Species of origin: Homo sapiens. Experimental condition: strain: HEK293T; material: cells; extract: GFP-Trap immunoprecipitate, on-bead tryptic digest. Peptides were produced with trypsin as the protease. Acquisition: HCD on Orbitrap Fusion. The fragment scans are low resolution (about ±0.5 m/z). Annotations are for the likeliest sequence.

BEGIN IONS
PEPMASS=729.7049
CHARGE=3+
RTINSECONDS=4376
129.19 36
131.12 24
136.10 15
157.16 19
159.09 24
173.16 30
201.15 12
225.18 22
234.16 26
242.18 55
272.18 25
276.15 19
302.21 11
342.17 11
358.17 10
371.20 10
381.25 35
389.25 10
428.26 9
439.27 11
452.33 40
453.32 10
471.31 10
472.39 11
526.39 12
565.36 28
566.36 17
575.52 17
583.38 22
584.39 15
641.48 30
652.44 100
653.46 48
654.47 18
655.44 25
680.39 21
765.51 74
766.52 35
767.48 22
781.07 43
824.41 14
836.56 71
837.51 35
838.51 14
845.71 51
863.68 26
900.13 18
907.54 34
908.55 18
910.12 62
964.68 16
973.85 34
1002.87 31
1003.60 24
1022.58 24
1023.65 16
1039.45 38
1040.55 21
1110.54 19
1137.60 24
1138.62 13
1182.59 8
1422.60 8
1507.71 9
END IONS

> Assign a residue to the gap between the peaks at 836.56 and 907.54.
A gap of 70.98 fits alanine (A), residue mass 71.04.

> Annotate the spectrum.
y1-18: 129.19
immonium Y: 136.10
b2-17: 225.18
y2: 234.16
b2: 242.18
b3-18: 371.20
y3: 381.25
b3: 389.25
y4: 452.33
y4 isotope: 453.32
y5: 565.36
b10^2: 583.38
y6: 652.44
y6 isotope: 653.46
b5: 680.39
y7: 765.51
y7 isotope: 766.52
b7: 824.41
y8: 836.56
y8 isotope: 837.51
y17^2: 900.13
y9: 907.54
y9 isotope: 908.55
y18-18^2: 964.68
y18^2: 973.85
y10: 1022.58
y10 isotope: 1023.65
y11: 1137.60
y11 isotope: 1138.62
b13: 1422.60
y15: 1507.71

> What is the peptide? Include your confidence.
{"IQFKYSGPEDDAAISLAFSK": 0.99}

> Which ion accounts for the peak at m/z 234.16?
The ion at m/z 234.16 is y2, corresponding to the last 2 residues (SK), charge 1+.

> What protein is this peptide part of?
DNA topoisomerase 2-alpha (TOP2A, P11388), residues 636 to 655.

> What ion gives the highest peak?
Peak m/z 652.44 -> y6: the last 6 residues (SLAFSK), charge 1+.

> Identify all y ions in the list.
y2, y3, y4, y5, y6, y7, y8, y9, y10, y11, y15, y17 and y18.